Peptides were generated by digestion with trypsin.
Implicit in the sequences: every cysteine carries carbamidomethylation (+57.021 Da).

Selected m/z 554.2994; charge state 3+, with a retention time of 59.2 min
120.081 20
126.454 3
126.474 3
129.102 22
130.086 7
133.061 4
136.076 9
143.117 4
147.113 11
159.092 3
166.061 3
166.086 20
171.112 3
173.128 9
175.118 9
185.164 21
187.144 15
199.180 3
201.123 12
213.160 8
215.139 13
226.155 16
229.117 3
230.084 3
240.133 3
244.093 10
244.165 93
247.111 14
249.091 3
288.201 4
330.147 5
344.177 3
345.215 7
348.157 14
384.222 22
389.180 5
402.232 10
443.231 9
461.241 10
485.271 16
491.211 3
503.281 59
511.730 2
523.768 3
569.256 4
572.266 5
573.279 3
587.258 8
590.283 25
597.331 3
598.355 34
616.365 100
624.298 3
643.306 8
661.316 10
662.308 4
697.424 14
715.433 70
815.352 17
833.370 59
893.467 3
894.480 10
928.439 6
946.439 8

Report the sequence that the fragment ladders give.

Neutral precursor mass: 1659.876 Da, from m/z 554.2994 at charge 3+.

y ions, from the C-terminus, starting at water plus a proton (19.018):
y1 147.113: +128.095 = K
y2 244.165: +97.052 = P
y3 345.215: +101.050 = T
y4 402.232: +57.017 = G
y5 503.281: +101.049 = T
y6 616.365: +113.084 = L/I
y7 715.433: +99.068 = V
What remains between the final y ion and the whole peptide (MH+)? 945.45 = a gap, left open

b ladder as read from the N-terminus, with a proton (1.007) as the base:
b2 247.111: +246.104 = a mass that would fit M(+15.99) + V
b3 348.157: +101.046 = T
b4 461.241: +113.084 = L/I
b5 590.283: +129.042 = E
b6 661.316: +71.033 = A
b8 833.370: +172.054 = a mass that would fit D + G

The complement of y 715.433 lies 113.09 from b 833.370: L/I

Partial sequence: {246.104}TLEA{172.054}LVLTGTPK. Read L as L or I.

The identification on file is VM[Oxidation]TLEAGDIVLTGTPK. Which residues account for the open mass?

- VM[Oxidation]: calculated 246.104, observed 246.104
- GD: calculated 172.048, observed 172.054
Its calculated mass is 1659.875 Da, and the precursor gives 1659.876.

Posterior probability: 99%
Matched peaks:
616.365 y6
244.165 y2
715.433 y7
503.281 y5
833.370 b8
598.355 y6-18
590.283 b5
129.102 y1-18
384.222 y4-18
185.164 int(IV-28)
815.352 b8-18
485.271 y5-18
226.155 y2-18
187.144 int(TL-28)
247.111 b2
697.424 y7-18
348.157 b3
215.139 int(TL)
201.123 int(DI-28)
147.113 y1
461.241 b4
402.232 y4
244.093 int(AGD)
661.316 b6
443.231 b4-18
213.160 int(IV)
643.306 b6-18
130.086 y1-17
345.215 y3
928.439 b9-18
330.147 b3-18
249.091 int(M[Oxidation]T)
229.117 int(DI)